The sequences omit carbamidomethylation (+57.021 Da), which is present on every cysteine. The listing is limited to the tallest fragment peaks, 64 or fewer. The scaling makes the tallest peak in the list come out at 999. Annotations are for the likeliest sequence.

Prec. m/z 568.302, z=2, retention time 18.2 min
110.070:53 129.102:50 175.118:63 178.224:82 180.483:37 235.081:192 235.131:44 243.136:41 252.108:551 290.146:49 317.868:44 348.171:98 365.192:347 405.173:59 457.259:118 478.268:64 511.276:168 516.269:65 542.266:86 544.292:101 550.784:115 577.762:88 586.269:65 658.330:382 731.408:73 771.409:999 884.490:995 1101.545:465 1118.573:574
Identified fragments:
* 175.118 = y1 +R
* 457.259 = y5
* 544.292 = y6 +S
* 658.330 = y7 +N
* 771.409 = y8 +L
* 884.490 = y9 +L
* 511.276 = y10++ +H
* 252.108 = b2 +NH
* 365.192 = b3 +L
* 478.268 = b4 +L
* 235.081 = b2-NH3
* 348.171 = b3-NH3
* 110.070 = imm H
Candidate: NHLLNSPAGGR
Probability: 99%
Could also be: none
Modified residues: none | Elemental formula: C47H78N18O15 | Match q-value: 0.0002 | Observed mass: 1134.589 Da | Order not shown by the fragments: P7-G10

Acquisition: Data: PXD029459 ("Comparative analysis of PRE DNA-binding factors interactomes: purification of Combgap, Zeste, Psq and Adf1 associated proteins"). Sample from Drosophila melanogaster. Affinity purification coupled to mass spectrometry was used to identify proteins associated with four Polycomb Response Element DNA-binding factors (Combgap, Psq, Zeste and Adf1) in Drosophila. Nuclear extracts from S2 cells were immunoprecipitated with polyclonal antibodies against each factor or with non-immune rabbit IgG as a control, each in triplicate. Experimental condition: strain: S2 cells; material: nuclear extract; extract: immunoprecipitation eluate. enzyme=trypsin. The experiment used Orbitrap Fusion Lumos as its mass spectrometer.